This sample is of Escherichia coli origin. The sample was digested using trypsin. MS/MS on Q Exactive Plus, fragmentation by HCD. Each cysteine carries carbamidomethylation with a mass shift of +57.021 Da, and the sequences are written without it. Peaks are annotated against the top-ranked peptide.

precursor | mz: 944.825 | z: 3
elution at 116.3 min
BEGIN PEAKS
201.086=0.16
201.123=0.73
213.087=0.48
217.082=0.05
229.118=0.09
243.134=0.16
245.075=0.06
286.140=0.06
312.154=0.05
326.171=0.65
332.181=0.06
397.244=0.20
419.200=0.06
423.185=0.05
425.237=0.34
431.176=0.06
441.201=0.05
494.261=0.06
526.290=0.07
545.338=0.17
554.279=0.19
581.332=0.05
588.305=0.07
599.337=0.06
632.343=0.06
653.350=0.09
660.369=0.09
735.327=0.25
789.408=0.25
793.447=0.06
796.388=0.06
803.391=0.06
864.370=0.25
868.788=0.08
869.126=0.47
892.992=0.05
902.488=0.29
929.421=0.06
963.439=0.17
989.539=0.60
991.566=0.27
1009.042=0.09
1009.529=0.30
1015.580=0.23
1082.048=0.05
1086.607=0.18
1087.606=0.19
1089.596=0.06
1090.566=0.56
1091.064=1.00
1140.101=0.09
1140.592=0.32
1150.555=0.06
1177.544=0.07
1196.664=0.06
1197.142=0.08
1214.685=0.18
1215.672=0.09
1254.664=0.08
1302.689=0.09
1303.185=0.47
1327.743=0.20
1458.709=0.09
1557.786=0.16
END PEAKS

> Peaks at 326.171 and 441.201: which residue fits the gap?
The gap comes to 115.030. The residue that fits is aspartate (D), residue mass 115.027.

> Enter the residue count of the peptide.
Its length is 24 residues.

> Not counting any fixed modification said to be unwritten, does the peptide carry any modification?
No modifications to list.

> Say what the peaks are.
545.338 -> y(4); 660.369 -> y(5) +D; 789.408 -> y(6) +E; 902.488 -> y(7) +I; 1015.580 -> y(8) +I; 1086.607 -> y(9) +A; 1214.685 -> y(10) +Q; 1327.743 -> y(11) +I; 892.992 -> y(15)^2; 1009.042 -> y(17)^2 +MT; 1090.566 -> y(18)^2 +Y; 1140.101 -> y(19)^2 +V; 1196.664 -> y(20)^2 +L; 1302.689 -> y(22)^2 +PD; 868.788 -> y(22)^3; 229.118 -> b(2) +DL; 326.171 -> b(3) +P; 441.201 -> b(4) +D; 554.279 -> b(5) +L; 653.350 -> b(6) +V; 1177.544 -> b(10); 599.337 -> y(10)-17^2; 1082.048 -> y(18)-17^2; 423.185 -> b(4)-18; 201.123 -> a(2); 526.290 -> a(5); 425.237 -> int PDLV; 431.176 -> int TEAE; 588.305 -> int PDLVY; 1087.606 -> y(9)+i; 1091.064 -> y(18)^2+i

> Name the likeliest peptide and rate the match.
DLPDLVYMTEAEKIQAIIEDIKER, 99%